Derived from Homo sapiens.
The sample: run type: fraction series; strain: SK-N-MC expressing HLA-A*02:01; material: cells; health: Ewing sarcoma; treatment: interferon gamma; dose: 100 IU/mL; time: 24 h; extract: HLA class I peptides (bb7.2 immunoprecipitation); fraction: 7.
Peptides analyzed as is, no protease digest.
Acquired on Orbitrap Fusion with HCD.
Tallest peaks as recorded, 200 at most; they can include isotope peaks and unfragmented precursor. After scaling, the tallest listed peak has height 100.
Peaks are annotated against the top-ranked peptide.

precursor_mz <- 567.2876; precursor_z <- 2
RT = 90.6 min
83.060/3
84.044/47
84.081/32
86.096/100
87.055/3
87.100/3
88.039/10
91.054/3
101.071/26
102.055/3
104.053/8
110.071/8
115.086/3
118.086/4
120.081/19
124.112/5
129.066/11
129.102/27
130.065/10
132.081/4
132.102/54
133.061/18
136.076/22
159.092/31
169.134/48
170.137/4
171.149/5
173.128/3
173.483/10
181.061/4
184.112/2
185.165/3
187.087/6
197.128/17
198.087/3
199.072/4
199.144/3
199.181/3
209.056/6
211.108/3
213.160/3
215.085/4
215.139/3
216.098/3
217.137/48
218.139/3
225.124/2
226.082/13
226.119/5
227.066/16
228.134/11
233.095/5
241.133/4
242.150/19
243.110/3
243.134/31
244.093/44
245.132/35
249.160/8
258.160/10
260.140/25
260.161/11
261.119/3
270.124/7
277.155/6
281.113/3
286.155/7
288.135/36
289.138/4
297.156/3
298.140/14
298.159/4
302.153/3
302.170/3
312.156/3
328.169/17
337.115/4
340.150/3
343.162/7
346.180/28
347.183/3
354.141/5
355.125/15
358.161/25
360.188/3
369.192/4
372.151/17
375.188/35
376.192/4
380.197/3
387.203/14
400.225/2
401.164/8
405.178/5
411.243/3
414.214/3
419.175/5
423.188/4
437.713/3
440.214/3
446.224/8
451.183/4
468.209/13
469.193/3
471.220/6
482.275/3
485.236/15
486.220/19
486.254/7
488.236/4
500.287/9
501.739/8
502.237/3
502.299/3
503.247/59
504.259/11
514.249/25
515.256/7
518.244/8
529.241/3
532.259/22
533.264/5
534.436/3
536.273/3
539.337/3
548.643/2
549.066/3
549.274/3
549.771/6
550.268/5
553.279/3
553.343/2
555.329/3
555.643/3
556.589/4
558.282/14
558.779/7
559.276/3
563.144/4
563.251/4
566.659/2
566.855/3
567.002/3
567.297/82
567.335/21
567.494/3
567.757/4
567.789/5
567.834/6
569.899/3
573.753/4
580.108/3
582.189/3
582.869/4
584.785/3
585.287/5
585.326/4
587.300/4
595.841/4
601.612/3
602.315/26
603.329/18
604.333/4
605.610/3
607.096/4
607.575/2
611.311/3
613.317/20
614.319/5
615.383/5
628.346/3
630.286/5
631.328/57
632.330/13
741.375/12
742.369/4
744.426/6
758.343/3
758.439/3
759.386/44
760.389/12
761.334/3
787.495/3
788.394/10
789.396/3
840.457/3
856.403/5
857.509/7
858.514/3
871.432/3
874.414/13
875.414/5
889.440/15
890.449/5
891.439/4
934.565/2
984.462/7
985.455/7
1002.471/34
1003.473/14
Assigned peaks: 132.102 (y1), 260.161 (y2), 375.188 (y3), 503.247 (y4), 602.315 (y5), 788.394 (y6), 889.440 (y7), 245.132 (b2), 346.180 (b3), 532.259 (b4), 631.328 (b5), 759.386 (b6), 874.414 (b7), 1002.471 (b8), 242.150 (y2-H2O), 243.134 (y2-NH3), 358.161 (y3-NH3), 485.236 (y4-H2O), 486.220 (y4-NH3), 585.287 (y5-NH3), 871.432 (y7-H2O), 328.169 (b3-H2O), 514.249 (b4-H2O), 613.317 (b5-H2O), 741.375 (b6-H2O), 856.403 (b7-H2O), 984.462 (b8-H2O), 217.137 (a2), 603.329 (a5), 558.282 (prec-H2O++), 215.085 (int MT-H2O), 216.098 (int QD-CO), 228.134 (int VQ), 233.095 (int MT), 244.093 (int QD), 258.160 (int WV-CO), 260.140 (int TW-CO), 270.124 (int TW-H2O), 286.155 (int WV), 288.135 (int TW), 343.162 (int VQD), 369.192 (int TWV-H2O), 372.151 (int QDQ), 387.203 (int TWV), 401.164 (int MTW-H2O), 414.214 (int WVQ), 419.175 (int MTW), 471.220 (int VQDQ), 518.244 (int MTWV), 529.241 (int WVQD), 84.044 (imm. Q-NH3), 86.096 (imm. L/I), 88.039 (imm. D), 101.071 (imm. Q), 104.053 (imm. M), 159.092 (imm. W), 87.100 (imm. L/I iso1), 218.139 (a2 iso1), 289.138 (int TW iso1), 347.183 (b3 iso1), 376.192 (y3 iso1), 515.256 (b4-H2O iso1), 533.264 (b4 iso1), 558.779 (prec-H2O++ iso1), 559.276 (prec-H2O++ iso2), 604.333 (a5 iso1), 614.319 (b5-H2O iso1), 632.330 (b5 iso1), 760.389 (b6 iso1), 789.396 (y6 iso1), 875.414 (b7 iso1), 890.449 (y7 iso1), 1003.473 (b8 iso1)
ID: LMTWVQDQL
How sure: 0.99
PTMs: none; Elemental formula: C51H80N12O15S; Theoretical neutral mass: 1132.5587 Da; Precursor mass error: +1.7 ppm; Explained intensity: 61%; Precursor neutral mass: 1132.561 Da; Order not fixed by the main ion series: L1-M2